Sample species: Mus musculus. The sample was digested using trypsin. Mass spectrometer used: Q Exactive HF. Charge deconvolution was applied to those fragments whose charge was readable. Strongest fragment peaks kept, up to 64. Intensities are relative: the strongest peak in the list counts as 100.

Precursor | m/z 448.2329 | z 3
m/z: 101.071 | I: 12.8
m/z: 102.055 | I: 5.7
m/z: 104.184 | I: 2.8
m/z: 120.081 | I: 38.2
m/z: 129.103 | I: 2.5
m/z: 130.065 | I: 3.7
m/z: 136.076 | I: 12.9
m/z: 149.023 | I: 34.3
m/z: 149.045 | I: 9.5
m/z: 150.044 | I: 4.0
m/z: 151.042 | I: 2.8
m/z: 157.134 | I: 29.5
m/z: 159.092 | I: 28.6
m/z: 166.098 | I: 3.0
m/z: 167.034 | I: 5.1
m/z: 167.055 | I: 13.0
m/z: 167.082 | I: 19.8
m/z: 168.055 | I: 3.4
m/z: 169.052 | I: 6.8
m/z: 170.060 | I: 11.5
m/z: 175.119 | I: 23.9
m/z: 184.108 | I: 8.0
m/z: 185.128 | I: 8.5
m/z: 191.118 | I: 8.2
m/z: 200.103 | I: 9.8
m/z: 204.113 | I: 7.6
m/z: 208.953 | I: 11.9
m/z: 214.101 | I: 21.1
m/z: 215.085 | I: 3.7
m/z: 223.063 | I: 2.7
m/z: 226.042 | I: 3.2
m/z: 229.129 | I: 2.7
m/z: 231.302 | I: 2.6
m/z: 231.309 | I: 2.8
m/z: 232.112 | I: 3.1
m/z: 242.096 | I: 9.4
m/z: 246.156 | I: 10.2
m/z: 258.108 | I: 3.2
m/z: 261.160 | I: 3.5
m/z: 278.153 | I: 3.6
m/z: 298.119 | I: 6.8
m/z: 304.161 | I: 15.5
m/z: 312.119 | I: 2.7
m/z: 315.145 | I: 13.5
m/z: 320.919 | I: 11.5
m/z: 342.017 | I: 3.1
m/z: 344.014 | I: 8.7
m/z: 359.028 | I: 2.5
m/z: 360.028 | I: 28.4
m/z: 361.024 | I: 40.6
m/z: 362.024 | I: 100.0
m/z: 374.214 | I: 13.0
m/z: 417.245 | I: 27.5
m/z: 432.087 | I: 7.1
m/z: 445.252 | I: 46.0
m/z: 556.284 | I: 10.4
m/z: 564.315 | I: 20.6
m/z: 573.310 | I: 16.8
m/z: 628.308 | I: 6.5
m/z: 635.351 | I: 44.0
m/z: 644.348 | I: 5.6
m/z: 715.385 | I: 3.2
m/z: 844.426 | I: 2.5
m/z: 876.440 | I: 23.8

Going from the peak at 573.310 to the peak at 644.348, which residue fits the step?
Gap: 71.038 | Match: alanine (A) | Residue mass: 71.037

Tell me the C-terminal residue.
R (arginine).

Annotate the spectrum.
imm. Q at 101.07, imm. E at 102.06, a2 at 157.13, imm. W at 159.09, y1 at 175.12, b2 at 185.13, y2-NH3 at 229.13, y2 at 246.16, y3 at 374.21, y4 at 445.25, y5-NH3 at 556.28, y5 at 573.31, b5 at 628.31, y6 at 644.35, y7 at 715.39, y8 at 844.43

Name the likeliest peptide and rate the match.
ALWQEAAQAQAR (near certain, 99%)